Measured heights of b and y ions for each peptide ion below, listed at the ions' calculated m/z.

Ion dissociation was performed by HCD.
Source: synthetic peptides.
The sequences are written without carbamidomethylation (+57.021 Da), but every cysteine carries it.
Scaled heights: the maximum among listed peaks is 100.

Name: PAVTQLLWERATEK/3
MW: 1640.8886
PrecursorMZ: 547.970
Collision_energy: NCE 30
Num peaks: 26
147.113 21 y1+
169.097 61 b2+
268.166 17 b3+
276.155 5 y2+
302.674 2 y5++
369.213 4 b4+
377.203 3 y3+
460.235 7 y7++
497.272 12 b5+
516.777 4 y8++
573.319 12 y9++
597.835 3 b10++
604.341 7 y5+
610.356 12 b6+
633.354 3 b11++
637.349 17 y10++
683.878 2 b12++
687.872 72 y11++
723.440 2 b7+
733.384 16 y6+
737.407 100 y12++
748.399 3 b13++
772.925 100 y13++
919.463 33 y7+
1032.547 15 y8+
1145.631 8 y9+

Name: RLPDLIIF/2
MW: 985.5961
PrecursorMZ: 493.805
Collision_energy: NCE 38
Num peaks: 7
166.086 22 y1+
270.192 4 b2+
279.170 15 y2+
482.272 80 b4+
595.356 100 b5+
708.440 67 b6+
821.524 5 b7+

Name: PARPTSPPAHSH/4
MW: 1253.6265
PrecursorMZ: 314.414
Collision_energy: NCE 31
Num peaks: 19
156.077 32 y1+
163.103 2 b3++
169.097 26 b2+
190.587 10 y3++
243.109 43 y2+
262.153 10 b5++
274.632 5 y5++
305.669 100 b6++
323.159 13 y6++
325.198 7 b3+
354.195 10 b7++
367.193 7 b11+++
380.168 18 y3+
402.722 1 b8++
451.205 11 y4+
523.299 8 b5+
548.258 33 y5+
610.331 21 b6+
645.310 7 y6+

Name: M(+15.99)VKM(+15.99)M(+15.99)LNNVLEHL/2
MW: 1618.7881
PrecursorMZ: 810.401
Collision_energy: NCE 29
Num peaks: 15
132.102 7 y1+
247.111 21 b2+
269.161 100 y2+
375.206 10 b3+
398.203 39 y3+
511.287 31 y4+
555.261 13 b9++
610.356 15 y5+
687.349 18 y11++
736.884 10 y12++
744.854 10 b12++
838.442 20 y7+
1098.561 12 y9+
1245.597 11 y10+
1351.642 15 b11+

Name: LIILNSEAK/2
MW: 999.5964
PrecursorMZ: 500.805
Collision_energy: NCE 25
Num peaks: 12
147.113 1 y1+
218.150 3 y2+
227.175 74 b2+
340.259 12 b3+
387.721 14 y7++
434.225 3 y4+
444.263 3 y8++
453.344 1 b4+
548.267 18 y5+
661.352 32 y6+
774.436 100 y7+
887.520 5 y8+

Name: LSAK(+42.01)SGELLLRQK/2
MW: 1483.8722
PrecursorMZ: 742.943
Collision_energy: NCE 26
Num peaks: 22
147.113 8 y1+
201.123 8 b2+
275.171 16 y2+
431.272 37 y3+
442.266 25 b4+
544.357 26 y4+
607.367 45 y10++
642.885 100 y11++
657.441 23 y5+
669.891 7 b12++
686.401 60 y12++
715.362 9 b7+
770.525 28 y6+
899.567 6 y7+
941.530 5 b9+
956.589 68 y8+
1043.621 97 y9+
1054.614 6 b10+
1210.715 22 b11+
1213.726 17 y10+
1284.763 8 y11+
1338.774 7 b12+

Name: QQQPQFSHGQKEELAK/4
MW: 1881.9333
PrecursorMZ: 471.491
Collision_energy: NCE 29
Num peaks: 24
147.113 13 y1+
218.150 10 y2+
257.124 9 b2+
331.234 4 y3+
347.189 3 y9+++
376.200 4 y10+++
385.183 7 b3+
425.223 8 y11+++
451.751 10 y8++
460.277 5 y4+
482.236 3 b4+
500.260 100 y13+++
520.280 21 y9++
563.796 28 y10++
579.617 6 b15+++
589.319 6 y5+
610.294 3 b5+
637.330 59 y11++
701.360 13 y12++
717.414 4 y6+
749.886 6 y13++
844.395 2 b7+
845.473 1 y7+
902.494 9 y8+

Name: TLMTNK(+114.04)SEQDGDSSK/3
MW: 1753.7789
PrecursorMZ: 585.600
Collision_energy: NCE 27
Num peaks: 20
147.113 3 y1+
215.139 38 b2+
234.145 3 y2+
321.177 8 y3+
346.180 3 b3+
436.204 1 y4+
493.225 12 y5+
561.270 1 b5+
574.274 1 b9++
597.765 9 y10++
608.252 17 y6+
654.787 20 y11++
705.311 35 y12++
736.311 13 y7+
770.831 100 y13++
827.373 5 y14++
865.353 10 y8+
952.385 25 y9+
1194.523 4 y10+
1308.566 2 y11+

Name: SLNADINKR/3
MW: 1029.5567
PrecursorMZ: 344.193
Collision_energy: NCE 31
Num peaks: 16
175.119 100 y1+
201.123 43 b2+
209.132 2 y3++
265.674 20 y4++
303.214 16 y2+
315.166 2 b3+
323.188 35 y5++
358.706 49 y6++
386.203 3 b4+
415.728 29 y7++
417.257 63 y3+
472.270 5 y8++
530.341 61 y4+
645.368 97 y5+
716.405 39 y6+
830.448 6 y7+

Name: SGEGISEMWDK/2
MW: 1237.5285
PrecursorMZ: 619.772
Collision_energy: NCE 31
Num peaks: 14
145.061 28 b2+
147.113 9 y1+
262.140 20 y2+
274.103 14 b3+
331.125 24 b4+
444.209 5 b5+
448.219 27 y3+
579.260 25 y4+
708.302 13 y5+
795.334 100 y6+
908.418 16 y7+
965.440 56 y8+
1094.482 7 y9+
1151.504 1 y10+